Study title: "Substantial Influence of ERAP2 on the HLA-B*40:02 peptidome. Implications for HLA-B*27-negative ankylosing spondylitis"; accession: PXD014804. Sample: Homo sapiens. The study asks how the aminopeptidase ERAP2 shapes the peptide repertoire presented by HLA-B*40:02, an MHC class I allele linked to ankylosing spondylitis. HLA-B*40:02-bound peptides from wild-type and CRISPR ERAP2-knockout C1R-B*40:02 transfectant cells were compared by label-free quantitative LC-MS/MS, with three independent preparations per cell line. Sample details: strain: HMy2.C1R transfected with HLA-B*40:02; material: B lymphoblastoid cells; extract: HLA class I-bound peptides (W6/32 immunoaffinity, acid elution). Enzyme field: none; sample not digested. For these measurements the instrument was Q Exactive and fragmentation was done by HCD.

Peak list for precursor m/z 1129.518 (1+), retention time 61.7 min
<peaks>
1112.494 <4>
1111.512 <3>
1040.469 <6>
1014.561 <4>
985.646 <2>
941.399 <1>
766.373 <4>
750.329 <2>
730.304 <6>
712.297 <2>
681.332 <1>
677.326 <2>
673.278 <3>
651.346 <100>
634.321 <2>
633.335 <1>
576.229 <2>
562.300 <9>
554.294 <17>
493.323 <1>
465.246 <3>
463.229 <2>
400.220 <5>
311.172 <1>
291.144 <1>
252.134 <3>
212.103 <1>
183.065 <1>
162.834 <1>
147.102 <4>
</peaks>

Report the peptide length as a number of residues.
Number of residues: 11.

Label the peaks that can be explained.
{"400.220": "y4", "554.294": "y6 +PG", "651.346": "y7 +P", "766.373": "y8 +D", "576.229": "b5", "673.278": "b6 +P", "730.304": "b7 +G", "941.399": "b9 +PN", "1040.469": "b10 +V", "634.321": "y7-NH3", "712.297": "b7-H2O", "1111.512": "parent-H2O", "1112.494": "parent-NH3", "212.103": "internal-PN", "252.134": "internal-PPG", "311.172": "internal-PNV", "463.229": "internal-PPGPN", "465.246": "internal-PGPNV", "562.300": "internal-PPGPNV"}

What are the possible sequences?
SEFDPPGPNVA
How sure: firm, 99%

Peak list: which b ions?
b5, b6, b7, b9 and b10.

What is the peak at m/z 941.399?
The ion observed at m/z 941.399 is b9. It represents the first 9 residues (SEFDPPGPN), charge 1+.